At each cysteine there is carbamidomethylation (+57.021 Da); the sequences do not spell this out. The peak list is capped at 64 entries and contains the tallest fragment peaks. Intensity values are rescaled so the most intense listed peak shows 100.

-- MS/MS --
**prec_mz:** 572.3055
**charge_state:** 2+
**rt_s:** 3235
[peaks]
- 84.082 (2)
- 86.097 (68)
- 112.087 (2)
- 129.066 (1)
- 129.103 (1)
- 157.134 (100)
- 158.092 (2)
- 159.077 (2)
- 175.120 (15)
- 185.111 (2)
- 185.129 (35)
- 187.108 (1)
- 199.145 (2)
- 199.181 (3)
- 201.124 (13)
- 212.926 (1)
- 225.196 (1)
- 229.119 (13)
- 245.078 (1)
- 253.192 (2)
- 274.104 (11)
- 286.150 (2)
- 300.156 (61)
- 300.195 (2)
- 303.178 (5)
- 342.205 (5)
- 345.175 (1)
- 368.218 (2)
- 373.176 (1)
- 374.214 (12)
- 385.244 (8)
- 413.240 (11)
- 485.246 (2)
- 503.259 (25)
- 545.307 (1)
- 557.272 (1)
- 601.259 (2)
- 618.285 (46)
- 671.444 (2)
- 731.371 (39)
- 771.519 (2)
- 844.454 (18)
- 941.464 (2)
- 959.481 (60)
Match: AIDLIDEAGAR
Confidence: 99%
Modifications: none; Chemical formula: C48H82N14O18; Calculated monoisotopic mass: 1142.5932 Da; Error: +2.9 ppm; Backbone bonds with an ion: 8 of 10; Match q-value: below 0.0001; Precursor neutral mass: 1142.596 Da; Residues whose order the peaks leave open: A1-I2, G9-A10
What each peak is: 175.120: y1, 303.178: y3, 374.214: y4, 503.259: y5, 618.285: y6, 731.371: y7, 844.454: y8, 959.481: y9, 185.129: b2, 300.156: b3, 413.240: b4, 158.092: y1-NH3, 286.150: y3-NH3, 485.246: y5-H2O, 601.259: y6-NH3, 941.464: y9-H2O, 157.134: a2, 385.244: a4, 129.066: internal-AG, 201.124: internal-ID-CO, 229.119: internal-ID, 245.078: internal-DE, 342.205: internal-IDL, 86.097: immonium L/I, 112.087: immonium R-NH3

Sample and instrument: Derived from Microbacterium sp. The sample: strain: HG3. The digestion used trypsin. Instrument of acquisition: Q Exactive HF.